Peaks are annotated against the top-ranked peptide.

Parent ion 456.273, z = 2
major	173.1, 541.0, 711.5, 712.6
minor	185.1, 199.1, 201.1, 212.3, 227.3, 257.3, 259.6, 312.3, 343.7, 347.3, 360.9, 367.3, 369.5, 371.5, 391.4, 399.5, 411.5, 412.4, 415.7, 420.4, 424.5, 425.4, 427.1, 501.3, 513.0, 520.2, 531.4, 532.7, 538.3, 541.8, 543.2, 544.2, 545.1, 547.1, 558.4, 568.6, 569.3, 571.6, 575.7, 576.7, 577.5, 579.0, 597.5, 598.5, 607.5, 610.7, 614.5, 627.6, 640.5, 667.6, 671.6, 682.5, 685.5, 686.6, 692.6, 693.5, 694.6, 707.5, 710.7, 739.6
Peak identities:
mz,ion
367.3,y3 +VLK(+8.01)
597.5,y5 +TE
711.5,y6 +N
201.1,b2 +SI
545.1,b5 +NTE
693.5,y6-H2O
173.1,a2
598.5,y5 isotope
712.6,y6 isotope
Assignment: SINTEVLK(+8.01) 95%
Modifications: a heavy SILAC label on K8 | Monoisotopic mass: 910.5215 Da | Cleavages seen: 3 of 7 | Organism: Mus musculus | Observed mass: 910.531 Da

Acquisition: The sample was obtained from Mus musculus. The study asks whether TET1 has catalytic activity-independent functions at bivalent genes in mouse embryonic stem cells by mapping its protein interactome. FLAG-tagged TET1 immunoprecipitates were compared with empty-vector immunoprecipitates by SILAC, in two label-swapped biological replicates. Sample details: material: embryonic stem cells; silac mix: empty vector IP (light) vs Tet1 FLAG IP (heavy). Proteolytic enzyme: trypsin. Spectra from LTQ Orbitrap Velos, fragmentation method CID. Fragments were measured at unit resolution, so match them within 0.5 m/z.